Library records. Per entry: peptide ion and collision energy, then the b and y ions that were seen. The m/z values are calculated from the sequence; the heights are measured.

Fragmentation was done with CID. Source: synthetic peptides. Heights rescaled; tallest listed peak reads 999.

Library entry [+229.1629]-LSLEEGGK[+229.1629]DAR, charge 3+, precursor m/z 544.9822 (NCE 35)
175.119 50 y(1)+
246.156 270 y(2)+
343.254 40 b(1)+
388.235 10 y(5)++
416.746 280 y(6)++
430.286 50 b(2)+
481.267 200 y(7)++
602.330 20 y(9)++
636.882 40 b(8)++
645.846 110 y(10)++
672.413 170 b(4)+
694.395 999 b(9)++
729.914 140 b(10)++
801.456 130 b(5)+

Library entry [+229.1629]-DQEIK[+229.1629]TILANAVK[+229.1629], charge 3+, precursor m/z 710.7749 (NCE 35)
345.197 110 b(1)+
376.276 250 y(1)+
473.256 30 b(2)+
475.344 250 y(2)+
536.824 200 b(5)++
546.381 160 y(3)+
587.348 330 b(6)++
602.298 150 b(3)+
643.890 999 b(7)++
660.424 300 y(4)+
700.432 430 b(8)++
715.382 30 b(4)+
731.461 330 y(5)+
735.950 320 b(9)++
765.013 210 y(10)++
792.972 450 b(10)++
828.490 559 b(11)++
829.534 180 y(11)++
844.545 450 y(6)+
878.024 270 b(12)++
893.564 210 y(12)++
957.629 60 y(7)+
1058.677 60 y(8)+
1286.772 10 b(7)+

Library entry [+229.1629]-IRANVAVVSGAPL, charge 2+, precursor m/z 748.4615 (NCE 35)
229.155 80 y(2)+
300.192 10 y(3)+
343.254 10 b(1)+
427.774 20 b(6)++
444.245 10 y(5)+
477.308 60 b(7)++
526.843 80 b(8)++
543.314 20 y(6)+
570.393 110 b(3)+
577.338 20 y(12)++
598.869 290 b(10)++
634.388 999 b(11)++
642.382 20 y(7)+
682.914 230 b(12)++
684.435 70 b(4)+
713.419 40 y(8)+
783.504 30 b(5)+
854.541 20 b(6)+
926.531 10 y(10)+
953.609 80 b(7)+
997.568 10 y(11)+
1052.678 100 b(8)+
1139.710 20 b(9)+
1153.669 20 y(12)+
1196.731 30 b(10)+
1267.768 340 b(11)+

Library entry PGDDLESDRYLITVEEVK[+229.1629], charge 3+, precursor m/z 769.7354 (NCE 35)
376.276 585 y(1)+
385.135 69 b(4)+
416.753 34 y(5)++
475.344 379 y(2)+
493.215 34 b(9)++
498.219 103 b(5)+
523.818 69 y(7)++
574.746 103 b(10)++
580.360 69 y(8)++
604.387 379 y(3)+
627.262 172 b(6)+
631.288 345 b(11)++
687.830 379 b(12)++
714.294 207 b(7)+
733.429 827 y(4)+
738.354 999 b(13)++
739.943 276 y(10)++
787.888 138 b(14)++
797.456 103 y(11)++
829.321 207 b(8)+
832.498 241 y(5)+
840.972 103 y(12)++
852.410 241 b(15)++
905.493 138 y(13)++
916.931 620 b(16)++
933.545 276 y(6)+
962.035 138 y(14)++
966.465 310 b(17)++
985.422 69 b(9)+
1019.549 34 y(15)++
1046.630 69 y(7)+
1077.062 310 y(16)++
1105.573 103 y(17)++
1148.485 34 b(10)+
1261.570 69 b(11)+
1374.654 103 b(12)+